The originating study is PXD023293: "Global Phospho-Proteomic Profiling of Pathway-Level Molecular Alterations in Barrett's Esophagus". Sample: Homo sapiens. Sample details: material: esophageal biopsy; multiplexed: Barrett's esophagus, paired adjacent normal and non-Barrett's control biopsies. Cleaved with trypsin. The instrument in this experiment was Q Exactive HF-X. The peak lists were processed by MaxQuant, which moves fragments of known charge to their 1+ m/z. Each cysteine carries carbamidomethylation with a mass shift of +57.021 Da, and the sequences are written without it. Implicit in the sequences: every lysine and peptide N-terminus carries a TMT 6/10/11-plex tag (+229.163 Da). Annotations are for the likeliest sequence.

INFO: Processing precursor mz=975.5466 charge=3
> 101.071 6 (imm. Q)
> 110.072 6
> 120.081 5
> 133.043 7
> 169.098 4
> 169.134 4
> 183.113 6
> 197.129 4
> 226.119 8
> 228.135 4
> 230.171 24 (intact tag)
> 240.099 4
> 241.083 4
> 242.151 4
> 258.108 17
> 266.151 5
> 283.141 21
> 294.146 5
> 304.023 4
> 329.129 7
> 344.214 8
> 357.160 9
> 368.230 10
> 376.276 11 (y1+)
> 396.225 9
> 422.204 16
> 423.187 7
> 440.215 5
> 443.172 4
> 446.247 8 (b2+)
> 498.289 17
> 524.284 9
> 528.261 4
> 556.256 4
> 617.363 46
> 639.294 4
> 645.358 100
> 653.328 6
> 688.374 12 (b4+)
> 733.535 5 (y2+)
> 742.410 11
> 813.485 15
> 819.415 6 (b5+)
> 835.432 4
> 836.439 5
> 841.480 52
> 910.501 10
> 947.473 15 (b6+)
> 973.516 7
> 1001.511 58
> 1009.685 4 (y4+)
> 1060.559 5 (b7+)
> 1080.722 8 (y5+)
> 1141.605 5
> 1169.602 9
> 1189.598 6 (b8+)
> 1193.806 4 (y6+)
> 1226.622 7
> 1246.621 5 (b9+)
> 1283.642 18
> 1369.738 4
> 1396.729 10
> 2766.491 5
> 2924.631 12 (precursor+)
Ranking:
1. TDLEMQIEGLNEELAYLKK (confidence 90%)
Modified residues: only the fixed ones; Molecular formula: C122[13C]12H221N26[15N]3O40S; Calculated monoisotopic mass: 2923.6185 Da; Precursor mass error: -0.2 ppm; Share of listed intensity explained: 18%; Bonds covered: 12 of 18; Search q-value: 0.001; Species: Homo sapiens; Precursor neutral mass: 2923.618 Da; Order not shown by the fragments: T1-D2, L3-E4, L10-E13, Y16-L17